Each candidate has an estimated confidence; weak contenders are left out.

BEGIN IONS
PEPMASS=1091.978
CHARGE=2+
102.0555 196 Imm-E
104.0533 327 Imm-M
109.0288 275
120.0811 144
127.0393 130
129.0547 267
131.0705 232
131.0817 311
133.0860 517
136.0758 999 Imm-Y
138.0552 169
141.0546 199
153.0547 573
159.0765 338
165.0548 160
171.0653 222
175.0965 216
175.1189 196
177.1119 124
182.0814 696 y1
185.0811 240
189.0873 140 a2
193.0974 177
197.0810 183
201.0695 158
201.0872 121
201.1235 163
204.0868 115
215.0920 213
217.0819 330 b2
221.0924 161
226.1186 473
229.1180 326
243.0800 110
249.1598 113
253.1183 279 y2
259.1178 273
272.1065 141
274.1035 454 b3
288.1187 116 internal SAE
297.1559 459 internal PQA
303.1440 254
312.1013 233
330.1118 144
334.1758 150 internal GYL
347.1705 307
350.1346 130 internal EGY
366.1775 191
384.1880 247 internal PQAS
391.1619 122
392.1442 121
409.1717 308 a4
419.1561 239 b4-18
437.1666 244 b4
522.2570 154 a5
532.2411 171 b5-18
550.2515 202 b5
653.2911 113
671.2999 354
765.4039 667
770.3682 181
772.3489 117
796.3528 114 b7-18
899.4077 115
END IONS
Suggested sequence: SEGYLYTPQASSAEVEMSAY
Confidence in the match: highly likely, 85%
Modified residues: none | Formula: C95H139N21O36S | Cleavages seen: 6 of 19 | Neutral mass: 2181.941 Da | Residues whose order the peaks leave open: S1-E2, Y6-S18

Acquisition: The sample is from Rattus norvegicus. Sample conditions: method: nanoLC-MS/MS, data-dependent acquisition, label-free. Digestion protease: trypsin.